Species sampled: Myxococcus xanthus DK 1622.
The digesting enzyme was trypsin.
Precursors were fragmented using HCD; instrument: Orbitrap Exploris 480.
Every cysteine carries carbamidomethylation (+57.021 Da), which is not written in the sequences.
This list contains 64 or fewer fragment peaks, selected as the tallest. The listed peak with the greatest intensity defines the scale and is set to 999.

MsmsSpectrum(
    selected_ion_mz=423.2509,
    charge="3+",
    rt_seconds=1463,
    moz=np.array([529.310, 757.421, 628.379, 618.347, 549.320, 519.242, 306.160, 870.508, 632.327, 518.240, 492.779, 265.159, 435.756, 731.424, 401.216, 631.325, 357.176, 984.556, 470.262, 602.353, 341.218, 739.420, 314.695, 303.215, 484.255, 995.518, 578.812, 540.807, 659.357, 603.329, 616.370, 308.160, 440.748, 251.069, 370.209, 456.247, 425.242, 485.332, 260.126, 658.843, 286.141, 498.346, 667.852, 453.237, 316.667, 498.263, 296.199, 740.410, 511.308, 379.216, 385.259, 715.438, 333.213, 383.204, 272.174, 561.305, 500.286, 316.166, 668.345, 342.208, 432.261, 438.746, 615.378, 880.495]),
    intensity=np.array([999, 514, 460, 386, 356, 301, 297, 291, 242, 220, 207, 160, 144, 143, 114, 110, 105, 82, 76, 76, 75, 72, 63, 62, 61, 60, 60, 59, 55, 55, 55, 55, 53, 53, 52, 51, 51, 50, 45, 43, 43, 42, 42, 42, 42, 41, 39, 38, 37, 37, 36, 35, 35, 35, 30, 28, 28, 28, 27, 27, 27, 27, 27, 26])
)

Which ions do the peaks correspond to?
303.215 y2 +RK | 432.261 y3 +E | 529.310 y4 +P | 265.159 y4(2+) | 628.379 y5 +V | 314.695 y5(2+) | 757.421 y6 +E | 379.216 y6(2+) | 870.508 y7 +L | 435.756 y7(2+) | 984.556 y8 +N | 492.779 y8(2+) | 549.320 y9(2+) +L | 370.209 y6-18(2+) | 540.807 y9-17(2+) | 341.218 int(LLN) | 357.176 int(NLE) | 383.204 int(PER) | 456.247 int(NLEV) | 470.262 int(LNLE)

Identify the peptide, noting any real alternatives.
GLLNLEVPERK [very high]